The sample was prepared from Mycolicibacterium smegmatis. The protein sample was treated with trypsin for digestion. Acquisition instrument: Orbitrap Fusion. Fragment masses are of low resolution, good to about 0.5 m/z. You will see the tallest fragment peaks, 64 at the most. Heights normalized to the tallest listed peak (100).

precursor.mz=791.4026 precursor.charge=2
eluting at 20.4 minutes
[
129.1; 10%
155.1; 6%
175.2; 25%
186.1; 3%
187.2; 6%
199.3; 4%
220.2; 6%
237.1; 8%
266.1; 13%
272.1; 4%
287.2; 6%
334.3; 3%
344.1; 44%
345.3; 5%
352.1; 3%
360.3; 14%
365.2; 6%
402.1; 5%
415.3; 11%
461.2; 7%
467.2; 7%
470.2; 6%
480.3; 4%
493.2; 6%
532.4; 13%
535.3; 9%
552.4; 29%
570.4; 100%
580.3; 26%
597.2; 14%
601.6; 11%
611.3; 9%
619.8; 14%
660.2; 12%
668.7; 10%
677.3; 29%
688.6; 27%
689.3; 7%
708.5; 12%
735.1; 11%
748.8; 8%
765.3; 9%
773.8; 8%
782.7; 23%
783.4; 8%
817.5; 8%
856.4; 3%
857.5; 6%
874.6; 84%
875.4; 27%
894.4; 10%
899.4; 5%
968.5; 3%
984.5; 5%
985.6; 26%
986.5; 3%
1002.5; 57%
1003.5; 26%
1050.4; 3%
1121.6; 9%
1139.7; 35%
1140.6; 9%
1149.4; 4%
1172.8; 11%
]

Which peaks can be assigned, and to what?
mz,ion
175.2,y1
360.3,y3
461.2,y4
532.4,y5
688.6,y7
817.5,y8
874.6,y9
1002.5,y10
1139.7,y11
570.4,y11++
735.1,y14++
344.1,b3
580.3,b5
708.5,b6
765.3,b7
894.4,b8
1121.6,b11
857.5,y9-NH3
984.5,y10-H2O
985.6,y10-NH3
415.3,a4
552.4,a5
782.7,parent-H2O++
875.4,y9 13C
986.5,y10-NH3 13C
1003.5,y10 13C
1140.6,y11 13C

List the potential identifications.
IDDVHQGEGVATGKR (near certain)

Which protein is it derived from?
Cysteine--tRNA ligase (cysS, A0R558), residues 173 to 187.

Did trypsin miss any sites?
1, after K14.

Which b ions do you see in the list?
b3, b5, b6, b7, b8 and b11.

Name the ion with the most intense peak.
You are looking at y11++ at m/z 570.4, which corresponds to the last 11 residues (HQGEGVATGKR), charge 2+.